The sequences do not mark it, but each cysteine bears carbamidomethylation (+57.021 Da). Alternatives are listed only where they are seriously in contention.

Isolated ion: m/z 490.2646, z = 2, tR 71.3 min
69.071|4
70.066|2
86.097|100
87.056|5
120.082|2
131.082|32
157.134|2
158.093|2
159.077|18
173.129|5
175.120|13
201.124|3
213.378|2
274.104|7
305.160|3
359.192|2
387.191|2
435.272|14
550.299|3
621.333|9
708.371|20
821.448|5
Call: SAISADLFR - 99%
PTMs: none | Theoretical neutral mass: 978.5134 Da | Matched intensity: 94% | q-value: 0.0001
Marked peaks:
69.071|4 [none]
70.066|2 [none]
86.097|100 [immonium L/I]
87.056|5 [none]
120.082|2 [immonium F]
131.082|32 [a2]
157.134|2 [none]
158.093|2 [y1-NH3]
159.077|18 [b2]
173.129|5 [IS-CO internal]
175.120|13 [y1]
201.124|3 [IS internal]
213.378|2 [none]
274.104|7 [SAD internal]
305.160|3 [y2-NH3]
359.192|2 [b4]
387.191|2 [ISAD internal]
435.272|14 [y3]
550.299|3 [y4]
621.333|9 [y5]
708.371|20 [y6]
821.448|5 [y7]

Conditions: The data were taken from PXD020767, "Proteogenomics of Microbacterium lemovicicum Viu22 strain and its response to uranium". Organism of origin: Microbacterium sp. LEw-1055. The sample: strain: Viu22. Peptides were generated by digestion with trypsin. The instrument in this experiment was Q Exactive HF.